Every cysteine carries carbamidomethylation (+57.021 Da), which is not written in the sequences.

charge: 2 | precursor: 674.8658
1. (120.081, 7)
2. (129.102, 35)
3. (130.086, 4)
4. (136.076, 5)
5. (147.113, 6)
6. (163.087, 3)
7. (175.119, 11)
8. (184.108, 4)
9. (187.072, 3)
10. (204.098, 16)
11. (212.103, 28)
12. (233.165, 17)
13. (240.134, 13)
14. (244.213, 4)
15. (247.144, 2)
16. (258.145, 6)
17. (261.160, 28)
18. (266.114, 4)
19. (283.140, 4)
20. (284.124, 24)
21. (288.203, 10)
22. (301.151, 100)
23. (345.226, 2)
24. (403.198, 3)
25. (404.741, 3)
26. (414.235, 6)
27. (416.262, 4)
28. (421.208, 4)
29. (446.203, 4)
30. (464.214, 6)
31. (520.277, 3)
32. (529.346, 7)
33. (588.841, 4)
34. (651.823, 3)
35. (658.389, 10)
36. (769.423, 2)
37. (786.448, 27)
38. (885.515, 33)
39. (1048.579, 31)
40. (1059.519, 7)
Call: (carb)-EKYVQELAAVR (confidence 0.99)
Mods: carbamylation on the N-terminus
Chemical formula: C59H97N17O19
Theoretical neutral mass: 1347.7147 Da
Mass error: +1.8 ppm
Protein's organism: Homo sapiens
Stretches of unproven order: A9-V10
Assigned peaks:
1. (120.081, 7) <n/a>
2. (129.102, 35) <n/a>
3. (130.086, 4) <n/a>
4. (136.076, 5) <imm Y>
5. (147.113, 6) <n/a>
6. (163.087, 3) <n/a>
7. (175.119, 11) <y1>
8. (184.108, 4) <n/a>
9. (187.072, 3) <n/a>
10. (204.098, 16) <n/a>
11. (212.103, 28) <n/a>
12. (233.165, 17) <n/a>
13. (240.134, 13) <n/a>
14. (244.213, 4) <n/a>
15. (247.144, 2) <n/a>
16. (258.145, 6) <n/a>
17. (261.160, 28) <n/a>
18. (266.114, 4) <n/a>
19. (283.140, 4) <b2-H2O>
20. (284.124, 24) <b2-NH3>
21. (288.203, 10) <n/a>
22. (301.151, 100) <b2>
23. (345.226, 2) <y3>
24. (403.198, 3) <n/a>
25. (404.741, 3) <n/a>
26. (414.235, 6) <n/a>
27. (416.262, 4) <y4>
28. (421.208, 4) <n/a>
29. (446.203, 4) <b3-H2O>
30. (464.214, 6) <b3>
31. (520.277, 3) <n/a>
32. (529.346, 7) <y5>
33. (588.841, 4) <y10(2+)>
34. (651.823, 3) <n/a>
35. (658.389, 10) <y6>
36. (769.423, 2) <y7-NH3>
37. (786.448, 27) <y7>
38. (885.515, 33) <y8>
39. (1048.579, 31) <y9>
40. (1059.519, 7) <n/a>

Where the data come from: Organism of origin: Homo sapiens. Conditions of this sample: clinical group: histologically normal; time: adult; material: natural killer cells; extract: basic reversed-phase peptide fractionation; method: basic reversed-phase fractionation, LTQ Orbitrap Elite; fraction: 26. Digestion protease: trypsin. Fragmentation: HCD.